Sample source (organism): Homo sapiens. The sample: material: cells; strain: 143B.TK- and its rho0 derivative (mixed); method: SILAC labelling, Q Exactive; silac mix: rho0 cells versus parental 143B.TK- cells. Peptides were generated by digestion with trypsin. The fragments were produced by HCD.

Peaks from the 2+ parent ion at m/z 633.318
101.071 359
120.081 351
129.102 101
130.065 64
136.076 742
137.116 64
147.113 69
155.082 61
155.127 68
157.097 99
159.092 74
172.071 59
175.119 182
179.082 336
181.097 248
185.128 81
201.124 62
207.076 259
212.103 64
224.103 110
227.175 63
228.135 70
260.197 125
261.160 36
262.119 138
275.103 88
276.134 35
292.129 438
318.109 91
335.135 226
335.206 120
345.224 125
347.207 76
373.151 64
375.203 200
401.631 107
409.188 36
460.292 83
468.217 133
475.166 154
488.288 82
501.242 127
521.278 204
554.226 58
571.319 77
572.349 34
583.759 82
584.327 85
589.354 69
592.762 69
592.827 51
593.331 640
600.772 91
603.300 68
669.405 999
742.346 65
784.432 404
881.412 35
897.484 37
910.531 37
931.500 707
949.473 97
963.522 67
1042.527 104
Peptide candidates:
1. [Carbamyl]-YQFDPNLGIR | 99%
Formula: C57H84N16O17 | Theoretical neutral mass: 1264.6200 Da | Share of listed intensity explained: 53% | Cleavages seen: 7 of 9 | From protein: Proteasome adapter and scaffold protein ECM29 (ECPAS, Q5VYK3) | Position in protein: 1130-1139 | Protein's organism: Homo sapiens | Observed mass: 1264.621 Da | Residues whose order the peaks leave open: N6-L7, G8-I9
Annotated peaks: 175.119 y1 +R; 345.224 y3 +GI; 572.349 y5 +NL; 669.405 y6 +P; 335.206 y6^2; 784.432 y7 +D; 931.500 y8 +F; 207.076 b1 +[Carbamyl]-Y; 335.135 b2 +Q; 1042.527 y9-NH3; 521.278 y9-H2O^2; 318.109 b2-NH3; 179.082 a1; 212.103 internal-PN; 228.135 internal-NL; 276.134 internal-QF; 101.071 imm(Q); 120.081 imm(F); 136.076 imm(Y)